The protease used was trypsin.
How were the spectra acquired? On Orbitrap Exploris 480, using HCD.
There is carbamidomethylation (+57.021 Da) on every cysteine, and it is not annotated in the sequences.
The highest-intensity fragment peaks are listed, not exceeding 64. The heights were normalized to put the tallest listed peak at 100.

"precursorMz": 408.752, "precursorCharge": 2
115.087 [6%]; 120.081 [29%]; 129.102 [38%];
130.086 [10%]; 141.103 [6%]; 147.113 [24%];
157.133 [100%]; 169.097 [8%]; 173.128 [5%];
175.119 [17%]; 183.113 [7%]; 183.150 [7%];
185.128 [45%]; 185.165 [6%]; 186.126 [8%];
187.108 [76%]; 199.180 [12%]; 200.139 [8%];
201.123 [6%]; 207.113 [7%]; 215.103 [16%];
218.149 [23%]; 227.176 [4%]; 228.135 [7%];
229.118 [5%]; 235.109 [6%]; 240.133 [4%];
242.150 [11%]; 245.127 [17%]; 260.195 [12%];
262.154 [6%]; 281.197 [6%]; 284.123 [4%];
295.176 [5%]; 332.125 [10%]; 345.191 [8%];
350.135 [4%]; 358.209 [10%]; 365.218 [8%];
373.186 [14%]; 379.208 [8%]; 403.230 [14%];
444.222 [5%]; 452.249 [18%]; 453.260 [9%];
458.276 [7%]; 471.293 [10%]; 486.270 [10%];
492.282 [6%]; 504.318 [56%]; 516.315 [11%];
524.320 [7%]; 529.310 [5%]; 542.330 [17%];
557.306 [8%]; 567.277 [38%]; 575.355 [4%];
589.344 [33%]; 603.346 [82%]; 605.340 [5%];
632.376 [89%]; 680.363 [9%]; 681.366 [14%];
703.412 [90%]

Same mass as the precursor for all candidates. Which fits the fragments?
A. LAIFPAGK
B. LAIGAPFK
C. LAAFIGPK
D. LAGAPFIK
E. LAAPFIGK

Answer D: LAGAPFIK. Matches (b and y ions) = 5 for A, 4 for B, 6 for C, 9 for D and 4 for E.

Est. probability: 0.98
Identified fragments:
Imm-F: 120.081
y1-H2O: 129.102
y1-NH3: 130.086
AP-CO internal: 141.103
y1: 147.113
a2: 157.133
AP internal: 169.097
b2: 185.128
b3: 242.150
PF internal: 245.127
y2: 260.195
b4-H2O: 295.176
PFI internal: 358.209
GAPF internal: 373.186
y4: 504.318
a6: 529.310
b6: 557.306
y5: 575.355
y6: 632.376
y7: 703.412
Likely co-fragmented peptide: GKLTAALDSFAK [z=3] - y2 218.149, y3 365.218, y4 452.249, b5 471.293, b6 542.330, y5 567.277, y6 680.363